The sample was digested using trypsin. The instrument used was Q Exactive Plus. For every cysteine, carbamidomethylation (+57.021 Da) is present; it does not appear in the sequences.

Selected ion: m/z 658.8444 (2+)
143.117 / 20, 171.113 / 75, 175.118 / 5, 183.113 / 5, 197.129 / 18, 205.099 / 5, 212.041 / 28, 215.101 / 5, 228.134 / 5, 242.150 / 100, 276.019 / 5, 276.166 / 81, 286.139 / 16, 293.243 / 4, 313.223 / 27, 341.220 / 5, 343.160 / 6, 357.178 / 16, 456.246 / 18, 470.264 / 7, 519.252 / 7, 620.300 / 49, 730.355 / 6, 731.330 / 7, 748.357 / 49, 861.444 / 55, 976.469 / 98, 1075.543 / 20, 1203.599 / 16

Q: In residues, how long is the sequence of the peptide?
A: Its length is 12 residues.

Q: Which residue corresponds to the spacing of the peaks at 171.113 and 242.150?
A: Gap: 71.037 | Match: alanine (A) | Residue mass: 71.037

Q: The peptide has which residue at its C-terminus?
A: Arginine, written R.

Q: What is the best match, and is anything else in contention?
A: {"LGAVDLQTQDTR": "99%"}

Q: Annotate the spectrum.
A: 143.117 a2, 171.113 b2, 175.118 y1, 215.101 internal-VD, 228.134 internal-GAV, 242.150 b3, 276.166 y2, 286.139 internal-AVD, 313.223 a4, 341.220 b4, 343.160 internal-GAVD, 357.178 internal-DLQ, 456.246 b5, 519.252 y4, 620.300 y5, 730.355 y6-H2O, 731.330 y6-NH3, 748.357 y6, 861.444 y7, 976.469 y8, 1075.543 y9, 1203.599 y11